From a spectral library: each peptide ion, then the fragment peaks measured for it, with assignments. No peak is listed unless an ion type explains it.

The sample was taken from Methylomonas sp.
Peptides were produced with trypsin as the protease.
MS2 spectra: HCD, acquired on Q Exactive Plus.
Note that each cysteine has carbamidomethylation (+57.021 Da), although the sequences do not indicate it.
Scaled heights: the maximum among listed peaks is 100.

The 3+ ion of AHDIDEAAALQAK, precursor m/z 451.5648
530.330  100 = y5
209.104  91 = b2
324.130  87 = b3
681.283  85 = b6
459.292  80 = y4
552.242  75 = b5
601.367  67 = y6
218.150  66 = y2
110.072  57 = H immonium
329.181  54 = y3-NH3
102.055  47 = E immonium
129.102  41 = y1-H2O
313.187  40 = int ALQ
242.150  39 = int LQ
328.198  38 = y3-H2O
115.087  37 = int AA-CO
101.071  37 = Q immonium
752.322  36 = b7
346.209  35 = y3
437.213  32 = b4
147.113  31 = y1
143.082  26 = int AA
253.094  26 = int HD
157.134  24 = int AL-CO
130.086  20 = y1-NH3
181.109  19 = a2
185.129  19 = int AL
306.120  16 = b3-H2O
481.203  16 = int HDID
384.225  15 = int AALQ
653.288  15 = a6
200.103  15 = int QA
256.165  13 = int AAL
409.220  13 = a4
Match probability: 0.99

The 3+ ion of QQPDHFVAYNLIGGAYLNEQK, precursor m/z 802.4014
979.484  100 = y9
136.076  98 = Y immonium
906.411  39 = b8-NH3
518.257  38 = y4
835.374  32 = b7-NH3
591.769  30 = b10-H2O(2+)
1092.569  29 = y10
453.216  26 = b8-H2O(2+)
1183.518  25 = b10-NH3
631.343  23 = y5
278.113  22 = int YN
257.125  21 = b2
240.098  21 = b2-NH3
349.151  21 = int AYN
129.102  21 = y1-H2O
794.404  21 = y6
922.462  20 = y8
600.775  20 = b10(2+)
147.113  17 = y1
101.071  17 = a1
736.306  16 = b6-NH3
120.081  15 = F immonium
228.134  15 = int NL
417.698  15 = b7-H2O(2+)
386.204  15 = y3-H2O
275.171  14 = y2
648.807  14 = b11-NH3(2+)
368.163  14 = b6-H2O(2+)
501.230  13 = y4-NH3
667.319  13 = int PDHFVA
589.237  13 = b5-NH3
200.139  13 = int NL-CO
239.114  12 = b2-H2O
596.283  12 = int PDHFV
110.072  12 = H immonium
Match probability: 0.99

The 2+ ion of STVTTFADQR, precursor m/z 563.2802
303.177  100 = y2
838.406  64 = y7
737.357  39 = y6
189.087  32 = b2
636.310  31 = y5
171.076  26 = b2-H2O
270.145  24 = b3-H2O
120.081  19 = F immonium
161.092  19 = a2
937.476  18 = y8
489.242  16 = y4
175.120  14 = y1
173.128  13 = int TV-CO
286.151  11 = y2-NH3
201.124  11 = int TV
101.071  7 = Q immonium
185.092  7 = int TT-H2O
183.113  6 = int TV-H2O
418.205  6 = y3
191.118  5 = int FA-CO
219.113  5 = int FA
401.178  4 = y3-NH3
371.194  4 = b4-H2O
285.167  4 = y2-H2O
244.093  3 = int DQ
203.102  3 = int TT
389.202  3 = b4
Match probability: 0.99